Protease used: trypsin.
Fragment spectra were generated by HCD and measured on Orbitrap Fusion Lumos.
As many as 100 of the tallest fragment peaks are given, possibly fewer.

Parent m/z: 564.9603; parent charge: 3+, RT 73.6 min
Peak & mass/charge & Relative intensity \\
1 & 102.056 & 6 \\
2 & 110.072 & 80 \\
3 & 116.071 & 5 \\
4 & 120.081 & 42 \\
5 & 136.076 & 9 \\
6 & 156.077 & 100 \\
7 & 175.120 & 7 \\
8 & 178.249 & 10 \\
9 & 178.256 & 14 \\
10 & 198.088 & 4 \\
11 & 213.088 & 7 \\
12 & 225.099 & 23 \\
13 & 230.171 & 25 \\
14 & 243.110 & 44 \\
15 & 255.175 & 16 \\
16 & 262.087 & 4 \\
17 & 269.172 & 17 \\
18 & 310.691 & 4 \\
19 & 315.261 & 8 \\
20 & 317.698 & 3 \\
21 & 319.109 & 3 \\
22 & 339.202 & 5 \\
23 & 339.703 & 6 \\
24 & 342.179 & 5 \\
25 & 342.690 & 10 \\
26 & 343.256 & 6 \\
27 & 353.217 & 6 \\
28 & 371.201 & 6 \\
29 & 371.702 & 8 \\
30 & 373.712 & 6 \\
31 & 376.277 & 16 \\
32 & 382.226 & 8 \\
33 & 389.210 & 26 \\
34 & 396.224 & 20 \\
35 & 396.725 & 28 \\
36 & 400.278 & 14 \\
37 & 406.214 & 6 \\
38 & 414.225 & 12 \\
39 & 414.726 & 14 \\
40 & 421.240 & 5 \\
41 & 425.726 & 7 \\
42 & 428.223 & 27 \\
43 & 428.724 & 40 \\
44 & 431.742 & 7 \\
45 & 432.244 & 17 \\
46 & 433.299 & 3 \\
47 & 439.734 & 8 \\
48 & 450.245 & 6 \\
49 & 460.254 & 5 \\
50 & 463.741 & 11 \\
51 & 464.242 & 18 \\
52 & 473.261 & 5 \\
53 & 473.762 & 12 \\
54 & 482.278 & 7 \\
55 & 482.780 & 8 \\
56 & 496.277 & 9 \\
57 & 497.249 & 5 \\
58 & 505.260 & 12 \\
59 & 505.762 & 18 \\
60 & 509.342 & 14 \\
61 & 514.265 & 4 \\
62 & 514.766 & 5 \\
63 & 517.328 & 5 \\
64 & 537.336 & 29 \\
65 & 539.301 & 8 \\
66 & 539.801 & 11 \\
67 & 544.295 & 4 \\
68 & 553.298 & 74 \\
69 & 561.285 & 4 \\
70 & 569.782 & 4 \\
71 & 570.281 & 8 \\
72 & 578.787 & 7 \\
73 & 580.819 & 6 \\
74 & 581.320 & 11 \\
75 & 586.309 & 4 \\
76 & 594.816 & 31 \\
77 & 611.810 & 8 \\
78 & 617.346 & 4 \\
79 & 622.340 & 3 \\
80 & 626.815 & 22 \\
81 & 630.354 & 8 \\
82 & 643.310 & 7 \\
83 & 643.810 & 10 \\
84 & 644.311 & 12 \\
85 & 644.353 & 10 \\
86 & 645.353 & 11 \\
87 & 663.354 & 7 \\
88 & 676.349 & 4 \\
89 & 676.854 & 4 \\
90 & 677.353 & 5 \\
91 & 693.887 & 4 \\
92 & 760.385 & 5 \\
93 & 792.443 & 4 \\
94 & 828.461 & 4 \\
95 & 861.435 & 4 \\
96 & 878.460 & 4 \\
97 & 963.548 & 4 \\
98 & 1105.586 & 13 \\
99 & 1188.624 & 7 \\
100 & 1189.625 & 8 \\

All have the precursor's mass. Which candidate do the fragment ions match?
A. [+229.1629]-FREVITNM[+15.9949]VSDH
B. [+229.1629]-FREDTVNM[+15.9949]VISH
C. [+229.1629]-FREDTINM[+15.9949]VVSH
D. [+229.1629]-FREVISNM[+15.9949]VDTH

Candidate C, [+229.1629]-FREDTINM[+15.9949]VVSH.

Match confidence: 99%
Assigned peaks: 156.077 is y1; 243.110 is y2; 342.179 is y3; 389.210 is b4++; 878.460 is b5; 439.734 is b5++; 496.277 is b6++; 1105.586 is b7; 553.298 is b7++; 626.815 is b8++; 676.349 is b9++; 225.099 is y2-H2O; 645.353 is b3-NH3; 760.385 is b4-NH3; 861.435 is b5-NH3; 544.295 is b7-H2O++; 1188.624 is b8-CH4SO; 102.056 is E immonium; 110.072 is H immonium; 120.081 is F immonium; 230.171 is cleaved tag; 676.854 is b9++ 13C; 677.353 is b9++ 13C2; 1189.625 is b8-CH4SO 13C